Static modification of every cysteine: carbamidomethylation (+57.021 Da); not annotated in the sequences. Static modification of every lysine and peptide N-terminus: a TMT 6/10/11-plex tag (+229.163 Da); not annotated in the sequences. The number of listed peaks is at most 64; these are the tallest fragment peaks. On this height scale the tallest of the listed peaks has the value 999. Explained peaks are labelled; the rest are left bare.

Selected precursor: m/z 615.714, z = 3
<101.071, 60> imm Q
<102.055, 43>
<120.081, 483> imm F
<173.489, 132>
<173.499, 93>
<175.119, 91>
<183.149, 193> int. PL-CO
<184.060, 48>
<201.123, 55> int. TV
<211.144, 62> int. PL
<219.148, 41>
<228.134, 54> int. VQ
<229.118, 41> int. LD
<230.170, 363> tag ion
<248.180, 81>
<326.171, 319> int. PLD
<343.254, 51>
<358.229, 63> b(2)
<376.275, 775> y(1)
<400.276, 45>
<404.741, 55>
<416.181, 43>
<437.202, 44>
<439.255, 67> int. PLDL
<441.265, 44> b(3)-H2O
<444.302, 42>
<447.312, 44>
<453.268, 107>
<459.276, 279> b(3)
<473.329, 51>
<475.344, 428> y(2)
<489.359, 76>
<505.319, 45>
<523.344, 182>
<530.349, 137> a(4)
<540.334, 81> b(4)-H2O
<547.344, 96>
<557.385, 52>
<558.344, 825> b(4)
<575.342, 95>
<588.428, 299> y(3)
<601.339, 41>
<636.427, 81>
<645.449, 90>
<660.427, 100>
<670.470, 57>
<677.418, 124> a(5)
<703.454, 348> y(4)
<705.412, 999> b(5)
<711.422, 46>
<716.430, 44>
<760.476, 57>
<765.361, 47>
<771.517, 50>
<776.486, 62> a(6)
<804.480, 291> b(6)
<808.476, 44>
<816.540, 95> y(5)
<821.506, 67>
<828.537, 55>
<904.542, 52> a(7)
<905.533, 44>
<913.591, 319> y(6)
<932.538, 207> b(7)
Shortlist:
1. GATVFVQPLDLVK	99%
Modified residues: only the fixed ones; Molecular formula: C81[13C]8H147N17[15N]2O22; Explained intensity: 75%; Bonds covered: 11 of 12; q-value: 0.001; Observed mass: 1844.120 Da

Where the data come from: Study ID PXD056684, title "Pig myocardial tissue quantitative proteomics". Taxonomy: Sus scrofa domesticus. Recorded for this sample: strain: Large White; material: myocardial tissue. Proteins were digested with trypsin. The peptide ions were fragmented by HCD; the mass spectrometer was Orbitrap Fusion.